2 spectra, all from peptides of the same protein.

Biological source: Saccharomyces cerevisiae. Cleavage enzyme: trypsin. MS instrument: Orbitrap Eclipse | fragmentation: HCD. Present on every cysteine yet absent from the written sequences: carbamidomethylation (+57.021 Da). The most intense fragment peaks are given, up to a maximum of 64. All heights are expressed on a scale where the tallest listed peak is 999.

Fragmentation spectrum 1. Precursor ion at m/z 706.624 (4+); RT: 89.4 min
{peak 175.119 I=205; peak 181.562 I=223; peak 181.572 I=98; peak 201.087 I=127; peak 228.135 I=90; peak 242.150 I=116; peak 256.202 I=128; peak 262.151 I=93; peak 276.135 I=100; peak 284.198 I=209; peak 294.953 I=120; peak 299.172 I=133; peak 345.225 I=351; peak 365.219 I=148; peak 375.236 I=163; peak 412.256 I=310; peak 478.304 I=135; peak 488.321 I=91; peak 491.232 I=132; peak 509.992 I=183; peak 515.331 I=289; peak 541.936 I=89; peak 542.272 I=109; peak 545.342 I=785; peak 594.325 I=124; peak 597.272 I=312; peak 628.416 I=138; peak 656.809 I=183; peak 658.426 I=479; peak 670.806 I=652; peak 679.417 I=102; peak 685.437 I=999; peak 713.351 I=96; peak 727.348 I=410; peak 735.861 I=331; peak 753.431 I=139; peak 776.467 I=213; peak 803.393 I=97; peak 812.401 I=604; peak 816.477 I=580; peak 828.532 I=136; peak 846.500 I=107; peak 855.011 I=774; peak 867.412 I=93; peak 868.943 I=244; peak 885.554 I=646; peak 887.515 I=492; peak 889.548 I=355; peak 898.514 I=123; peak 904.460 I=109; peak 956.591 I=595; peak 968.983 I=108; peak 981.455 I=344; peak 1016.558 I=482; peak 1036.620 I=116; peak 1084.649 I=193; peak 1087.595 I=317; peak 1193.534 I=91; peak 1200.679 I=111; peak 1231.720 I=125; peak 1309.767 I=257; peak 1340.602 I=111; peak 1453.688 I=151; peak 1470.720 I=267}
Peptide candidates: {"YSHTHQLNPDFIK(ac)LAEAMGLK(ac)GLR": "90%"}
Ion assignments:
175.119  y1
345.225  y3
515.331  y4
628.416  y5
685.437  y6
816.477  y7
887.515  y8
1016.558  y9
1087.595  y10
1200.679  y11
867.412  b7
981.455  b8
491.232  b8^2
1193.534  b10
597.272  b10^2
1340.602  b11
670.806  b11^2
1453.688  b12
727.348  b12^2
812.401  b13^2
541.936  b13^3
868.943  b14^2
904.460  b15^2
968.983  b16^2
803.393  b13-H2O^2
201.087  int. AE
228.135  int. LN
242.150  int. QL
256.202  int. IK(ac)-CO
284.198  int. IK(ac)
542.272  b13^3 M+1

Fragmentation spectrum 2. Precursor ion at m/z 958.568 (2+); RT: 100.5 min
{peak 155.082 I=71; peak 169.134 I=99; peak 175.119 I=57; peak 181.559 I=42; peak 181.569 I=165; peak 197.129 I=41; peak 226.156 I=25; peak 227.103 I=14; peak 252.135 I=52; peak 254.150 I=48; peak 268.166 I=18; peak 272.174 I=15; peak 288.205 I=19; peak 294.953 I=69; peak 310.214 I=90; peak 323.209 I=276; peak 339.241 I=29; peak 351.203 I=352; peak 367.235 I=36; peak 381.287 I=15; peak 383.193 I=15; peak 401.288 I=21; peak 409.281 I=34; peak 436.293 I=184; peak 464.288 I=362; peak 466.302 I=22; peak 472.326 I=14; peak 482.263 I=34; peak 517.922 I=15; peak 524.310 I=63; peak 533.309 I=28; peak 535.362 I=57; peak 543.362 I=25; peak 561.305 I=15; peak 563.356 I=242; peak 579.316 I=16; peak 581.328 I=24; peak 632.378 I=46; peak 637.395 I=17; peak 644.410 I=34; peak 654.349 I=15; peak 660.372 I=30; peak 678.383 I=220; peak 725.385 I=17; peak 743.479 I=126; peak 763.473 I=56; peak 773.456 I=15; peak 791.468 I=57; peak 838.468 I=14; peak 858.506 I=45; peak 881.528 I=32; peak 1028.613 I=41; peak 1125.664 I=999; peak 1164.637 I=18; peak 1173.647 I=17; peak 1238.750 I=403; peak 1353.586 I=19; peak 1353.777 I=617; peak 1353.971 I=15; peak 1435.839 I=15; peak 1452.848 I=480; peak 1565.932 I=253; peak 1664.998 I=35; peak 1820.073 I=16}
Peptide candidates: {"PGPVLVDLPK(ac)DVTAAILR": "99%"}
Ion assignments:
175.119  y1
288.205  y2
401.288  y3
472.326  y4
543.362  y5
644.410  y6
743.479  y7
858.506  y8
1028.613  y9
1125.664  y10
1238.750  y11
1353.777  y12
1452.848  y13
1565.932  y14
1664.998  y15
881.528  y16^2
155.082  b2
252.135  b3
351.203  b4
464.288  b5
563.356  b6
678.383  b7
791.468  b8
1173.647  b11
660.372  b7-H2O
773.456  b8-H2O
323.209  a4
436.293  a5
535.362  a6
763.473  a8
169.134  int. PV-CO
197.129  int. PV
254.150  int. GPV
268.166  int. PK(ac)
310.214  int. PVL
367.235  int. GPVL
383.193  int. PK(ac)D
409.281  int. PVLV
482.263  int. PK(ac)DV
524.310  int. PVLVD
637.395  int. PVLVDL
654.349  int. PK(ac)DVTA

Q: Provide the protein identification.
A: Acetolactate synthase catalytic subunit, mitochondrial (ILV2, P07342).

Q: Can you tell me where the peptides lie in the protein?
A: PGPVLVDLPKDVTAAILR (242-259), YSHTHQLNPDFIKLAEAMGLKGLR (595-618).

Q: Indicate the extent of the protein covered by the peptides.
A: covered=42; length=687 residues; coverage=6%